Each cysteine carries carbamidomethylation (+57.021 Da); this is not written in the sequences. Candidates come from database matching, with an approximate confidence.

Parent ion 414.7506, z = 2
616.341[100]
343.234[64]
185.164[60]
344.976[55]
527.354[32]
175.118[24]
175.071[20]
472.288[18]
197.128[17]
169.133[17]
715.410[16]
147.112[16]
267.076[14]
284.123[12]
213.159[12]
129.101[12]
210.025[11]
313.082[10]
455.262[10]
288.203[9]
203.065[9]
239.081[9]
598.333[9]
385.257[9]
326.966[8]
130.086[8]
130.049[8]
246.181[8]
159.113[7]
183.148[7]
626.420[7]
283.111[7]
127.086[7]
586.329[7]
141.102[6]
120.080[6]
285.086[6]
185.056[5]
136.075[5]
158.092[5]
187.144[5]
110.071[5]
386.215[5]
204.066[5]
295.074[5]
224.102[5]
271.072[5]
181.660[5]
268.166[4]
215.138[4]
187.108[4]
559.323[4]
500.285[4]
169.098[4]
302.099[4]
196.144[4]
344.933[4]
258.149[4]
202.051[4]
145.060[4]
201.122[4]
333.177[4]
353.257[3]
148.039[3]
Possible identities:
  LVGSPLSR - 95%
Chemical formula: C36H65N11O11
Mass error: +0.2 ppm
Intensity explained: 33%
Bonds covered: 5 of 7
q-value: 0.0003
Observed mass: 827.487 Da
Stretches of unproven order: P5-S7
Identified fragments:
616.341[100] = y6
343.234[64] = ?
185.164[60] = a2
344.976[55] = ?
527.354[32] = ?
175.118[24] = y1
175.071[20] = ?
472.288[18] = y4
197.128[17] = ?
169.133[17] = ?
715.410[16] = y7
147.112[16] = ?
267.076[14] = ?
284.123[12] = ?
213.159[12] = b2
129.101[12] = ?
210.025[11] = ?
313.082[10] = ?
455.262[10] = y4-NH3
288.203[9] = ?
203.065[9] = ?
239.081[9] = ?
598.333[9] = y6-H2O
385.257[9] = ?
326.966[8] = ?
130.086[8] = ?
130.049[8] = ?
246.181[8] = ?
159.113[7] = ?
183.148[7] = ?
626.420[7] = ?
283.111[7] = ?
127.086[7] = ?
586.329[7] = ?
141.102[6] = ?
120.080[6] = ?
285.086[6] = ?
185.056[5] = ?
136.075[5] = ?
158.092[5] = y1-NH3
187.144[5] = ?
110.071[5] = ?
386.215[5] = ?
204.066[5] = ?
295.074[5] = ?
224.102[5] = ?
271.072[5] = ?
181.660[5] = ?
268.166[4] = ?
215.138[4] = ?
187.108[4] = ?
559.323[4] = y5
500.285[4] = ?
169.098[4] = ?
302.099[4] = ?
196.144[4] = ?
344.933[4] = ?
258.149[4] = ?
202.051[4] = ?
145.060[4] = ?
201.122[4] = ?
333.177[4] = ?
353.257[3] = ?
148.039[3] = ?

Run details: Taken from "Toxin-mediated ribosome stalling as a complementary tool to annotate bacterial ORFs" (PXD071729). Species: Mycobacterium tuberculosis H37Rv. Proteins were digested with trypsin. MS instrument: Orbitrap Eclipse.